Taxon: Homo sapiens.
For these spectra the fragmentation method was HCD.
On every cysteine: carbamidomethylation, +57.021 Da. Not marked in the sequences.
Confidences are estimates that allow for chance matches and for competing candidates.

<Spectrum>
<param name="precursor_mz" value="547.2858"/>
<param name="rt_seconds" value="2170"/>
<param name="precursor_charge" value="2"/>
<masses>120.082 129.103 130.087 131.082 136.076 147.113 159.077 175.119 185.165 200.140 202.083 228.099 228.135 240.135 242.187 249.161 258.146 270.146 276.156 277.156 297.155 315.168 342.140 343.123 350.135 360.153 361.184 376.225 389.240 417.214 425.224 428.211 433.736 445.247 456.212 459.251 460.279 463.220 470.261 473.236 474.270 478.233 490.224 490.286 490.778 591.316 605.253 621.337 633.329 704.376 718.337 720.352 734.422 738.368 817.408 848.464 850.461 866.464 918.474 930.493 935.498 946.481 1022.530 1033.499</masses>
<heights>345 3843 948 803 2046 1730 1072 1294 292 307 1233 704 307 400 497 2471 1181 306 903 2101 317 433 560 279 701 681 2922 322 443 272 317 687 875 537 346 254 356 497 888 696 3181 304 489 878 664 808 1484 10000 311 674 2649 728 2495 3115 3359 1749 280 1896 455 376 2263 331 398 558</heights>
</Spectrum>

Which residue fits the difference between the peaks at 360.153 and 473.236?
The interval measures 113.083 and matches leucine or isoleucine (L/I), residue mass 113.084.

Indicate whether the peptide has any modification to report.
No, nothing to report.

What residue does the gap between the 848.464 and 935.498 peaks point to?
Between the peaks lies a gap of 87.034, matching serine (S), for which the residue mass is 87.032.

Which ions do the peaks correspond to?
y1 +R 175.119
y3 +GE 361.184
y4 +L 474.270
y5 +F 621.337
y6 +I 734.422
y7 +N 848.464
y8 +S 935.498
y9 +S 1022.530
b2 +AS 159.077
b4 +SN 360.153
b5 +I 473.236
y8-NH3 918.474
y8-H2O^2 459.251
b3-H2O 228.099
b4-H2O 342.140
b4-NH3 343.123
b5-NH3 456.212
a2 131.082
int NI-CO 200.140
int SN 202.083
int NI 228.135
int SNI-H2O 297.155
int SNI 315.168
immonium F 120.082

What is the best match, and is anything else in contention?
ASSNIFLGER, almost certain, 99%

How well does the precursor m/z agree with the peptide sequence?
The deviation from the calculated m/z of 547.2855 is +0.6 ppm.